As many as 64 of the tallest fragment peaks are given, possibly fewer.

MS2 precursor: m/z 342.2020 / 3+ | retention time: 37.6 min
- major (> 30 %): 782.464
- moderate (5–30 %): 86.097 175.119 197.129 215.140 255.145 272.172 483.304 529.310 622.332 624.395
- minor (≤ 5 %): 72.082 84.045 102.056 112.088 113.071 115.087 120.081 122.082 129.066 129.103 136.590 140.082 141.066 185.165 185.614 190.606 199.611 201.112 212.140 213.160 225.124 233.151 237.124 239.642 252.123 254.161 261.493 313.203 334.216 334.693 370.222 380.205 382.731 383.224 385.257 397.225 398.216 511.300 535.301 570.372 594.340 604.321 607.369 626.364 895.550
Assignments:
y1+ +R	175.12
y2+ +P	272.17
y2++	136.59
y3+ +I	385.26
y5+ +GS	529.31
y7+ +PR	782.46
y7+++	261.49
y8+ +L	895.55
y2-H2O+	254.16
y2-NH3+	255.15
y5-H2O+	511.30
y6-NH3++	334.69
y7-H2O++	382.73
y7-NH3++	383.22
b2-H2O+	225.12
b4-H2O++	239.64
b5-H2O+	535.30
b6-H2O+	622.33
a1+	102.06
a2+	215.14
int. PRGS	398.22
E-H2O immonium	84.05
L/I immonium	86.10
R-NH3 immonium	112.09
Peptide: ELPRGSIPR (prob. 99%)
Mods: none | Matched intensity: 69% | Protein's organism: Homo sapiens | Observed mass: 1023.584 Da | Order not fixed by the main ion series: P3-R4, G5-S6

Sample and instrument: The sample was taken from Homo sapiens. Sample details: extract: MHC class I immunoprecipitated peptides. Enzyme: none (no digestion step). MS/MS acquired on orbitrap.